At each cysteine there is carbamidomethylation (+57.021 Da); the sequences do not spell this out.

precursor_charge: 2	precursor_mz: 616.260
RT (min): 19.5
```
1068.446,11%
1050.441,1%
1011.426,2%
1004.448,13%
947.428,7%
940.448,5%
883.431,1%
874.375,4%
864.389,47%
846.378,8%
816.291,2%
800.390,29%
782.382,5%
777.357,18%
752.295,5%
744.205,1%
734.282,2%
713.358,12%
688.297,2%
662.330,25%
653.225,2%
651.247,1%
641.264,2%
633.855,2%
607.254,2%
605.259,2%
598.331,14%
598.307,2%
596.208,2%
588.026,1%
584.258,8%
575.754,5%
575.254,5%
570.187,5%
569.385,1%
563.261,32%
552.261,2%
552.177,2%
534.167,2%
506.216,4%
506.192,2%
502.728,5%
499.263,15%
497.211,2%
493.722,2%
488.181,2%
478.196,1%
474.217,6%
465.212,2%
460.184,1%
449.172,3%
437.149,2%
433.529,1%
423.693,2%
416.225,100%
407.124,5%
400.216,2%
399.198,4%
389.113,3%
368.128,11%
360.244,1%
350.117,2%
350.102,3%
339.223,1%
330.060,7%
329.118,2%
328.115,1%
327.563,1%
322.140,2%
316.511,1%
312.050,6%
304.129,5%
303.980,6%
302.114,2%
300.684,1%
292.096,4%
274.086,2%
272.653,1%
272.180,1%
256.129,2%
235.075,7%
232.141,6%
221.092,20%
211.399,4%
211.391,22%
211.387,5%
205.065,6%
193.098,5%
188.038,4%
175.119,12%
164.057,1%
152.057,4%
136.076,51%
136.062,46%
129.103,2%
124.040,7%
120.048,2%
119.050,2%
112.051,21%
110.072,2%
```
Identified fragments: 175.119 is y1; 232.141 is y2; 416.225 is y4; 563.261 is y5; 662.330 is y6; 777.357 is y7; 864.389 is y8; 1011.426 is y9; 506.216 is y9 2+; 1068.446 is y10; 221.092 is b2; 368.128 is b3; 570.187 is b5; 816.291 is b7; 399.198 is y4-NH3; 499.263 is y5-CH4SO; 598.331 is y6-CH4SO; 713.358 is y7-CH4SO; 800.390 is y8-CH4SO; 846.378 is y8-H2O; 423.693 is y8-H2O 2+; 947.428 is y9-CH4SO; 474.217 is y9-CH4SO 2+; 497.211 is y9-H2O 2+; 1004.448 is y10-CH4SO; 1050.441 is y10-H2O; 304.129 is b3-CH4SO; 350.117 is b3-H2O; 437.149 is b4-H2O; 506.192 is b5-CH4SO; 552.177 is b5-H2O; 605.259 is b6-CH4SO; 651.247 is b6-H2O; 752.295 is b7-CH4SO; 193.098 is a2; 584.258 is parent-CH4SO 2+; 607.254 is parent-H2O 2+; 205.065 is GM[+15.9949] internal; 235.075 is M[+15.9949]S internal; 274.086 is GM[+15.9949]S-H2O internal; 292.096 is GM[+15.9949]S internal; 350.102 is M[+15.9949]SD internal; 407.124 is GM[+15.9949]SD internal; 449.172 is M[+15.9949]SDV internal; 136.076 is immonium Y
Interpretation: YGM[+15.9949]SDVM[+15.9949]PSGR (confidence 99%)
Modified residues: oxidation on M3 and oxidation on M7 | Explained intensity: 70% | Backbone bonds with an ion: 9 of 10 | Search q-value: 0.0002 | Source protein: Pumilio homolog 1 (Pum1, Q80U78) | Taxon: Mus musculus | Order not fixed by the main ion series: P8-S9

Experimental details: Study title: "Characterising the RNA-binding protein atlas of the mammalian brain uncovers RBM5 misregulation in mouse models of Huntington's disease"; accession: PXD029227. Sample from Mus musculus. Conditions of this sample: material: brain hemisphere dissociated cells; genotype: wild type (R6/2 littermate); treatment: UV cross-linked (254 nm); extract: oligo(dT) pull-down of RNA-bound peptides; method: Q Exactive HF, C18 nanoLC, DDA. Protein cleavage by trypsin. Fragmented using HCD.